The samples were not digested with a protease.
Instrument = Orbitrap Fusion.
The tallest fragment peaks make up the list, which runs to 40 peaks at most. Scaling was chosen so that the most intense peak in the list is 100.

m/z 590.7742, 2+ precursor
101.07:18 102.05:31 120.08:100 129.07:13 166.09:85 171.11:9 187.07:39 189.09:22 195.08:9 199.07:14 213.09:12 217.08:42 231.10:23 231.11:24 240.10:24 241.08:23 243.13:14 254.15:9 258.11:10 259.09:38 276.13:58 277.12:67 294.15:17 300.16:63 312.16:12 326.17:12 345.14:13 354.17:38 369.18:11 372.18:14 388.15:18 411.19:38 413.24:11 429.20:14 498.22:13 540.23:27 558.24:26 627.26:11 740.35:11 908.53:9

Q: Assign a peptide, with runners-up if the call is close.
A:
1. EELGELSEQF (very strong)

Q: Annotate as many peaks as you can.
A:
ion	m/z
y1	166.09
y2	294.15
b2	259.09
b3	372.18
b4	429.20
b5	558.24
y2-H2O	276.13
y2-NH3	277.12
b2-H2O	241.08
b3-H2O	354.17
b4-H2O	411.19
b5-H2O	540.23
b7-H2O	740.35
a1	102.05
a2	231.10
int(LG)	171.11
int(GE)	187.07
int(SE-CO)	189.09
int(SE-H2O)	199.07
int(SE)	217.08
int(EQ-H2O)	240.10
int(EL)	243.13
int(EQ)	258.11
int(ELG)	300.16
int(SEQ)	345.14
int(LGEL)	413.24
imm F	120.08

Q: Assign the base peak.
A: Identity of m/z 120.08: imm F - the immonium ion of phenylalanine.